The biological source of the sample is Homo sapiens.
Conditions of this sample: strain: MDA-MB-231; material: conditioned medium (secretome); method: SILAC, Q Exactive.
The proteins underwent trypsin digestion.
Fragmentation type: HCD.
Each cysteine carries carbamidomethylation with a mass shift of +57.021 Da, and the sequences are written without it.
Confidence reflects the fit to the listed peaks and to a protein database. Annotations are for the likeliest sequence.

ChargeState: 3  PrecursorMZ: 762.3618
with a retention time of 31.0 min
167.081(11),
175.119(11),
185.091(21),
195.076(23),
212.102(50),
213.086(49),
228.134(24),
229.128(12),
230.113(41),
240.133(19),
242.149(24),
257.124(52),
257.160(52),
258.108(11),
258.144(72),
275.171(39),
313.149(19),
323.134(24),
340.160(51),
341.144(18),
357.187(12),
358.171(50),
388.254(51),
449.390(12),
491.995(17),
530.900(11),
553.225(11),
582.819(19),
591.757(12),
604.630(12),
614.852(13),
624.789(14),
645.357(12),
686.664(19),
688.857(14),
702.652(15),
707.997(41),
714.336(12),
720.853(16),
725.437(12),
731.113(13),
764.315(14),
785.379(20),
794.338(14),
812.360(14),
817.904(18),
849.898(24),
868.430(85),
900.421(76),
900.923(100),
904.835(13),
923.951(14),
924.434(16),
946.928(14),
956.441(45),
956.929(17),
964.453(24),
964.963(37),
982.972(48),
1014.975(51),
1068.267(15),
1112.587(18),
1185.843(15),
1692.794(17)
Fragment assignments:
a3+: 229.128
b3+: 257.124
y2-H2O+: 257.160
y2-NH3+: 258.144
y2+: 275.171
b4-H2O+: 340.160
b4-NH3+: 341.144
b4+: 358.171
y3+: 388.254
y9++: 582.819
y5+: 645.357
y11-CH4SO++: 688.857
y11++: 720.853
y12++: 785.379
y13-CH4SO++: 817.904
y13++: 849.898
y14-CH4SO++: 868.430
y14++: 900.421
y14++ iso1: 900.923
y15++: 964.453
y15++ iso1: 964.963
y16-CH4SO++: 982.972
y16++: 1014.975
Best match: GAQTQTEEEM[Oxidation]TRYVQELQK
Assignment confidence: confident
Elemental formula: C94H153N27O37S
Calculated monoisotopic mass: 2284.0641 Da
Precursor error: -0.2 ppm
Explained intensity: 55%
Backbone bonds with an ion: 10 of 18
From protein: Follistatin-related protein 1 (FSTL1, Q12841)
Species: Homo sapiens
Measured neutral mass: 2284.064 Da
Order not shown by the fragments: G1-Q3, E9-M10, T11-V14, Q15-E16, Q18-K19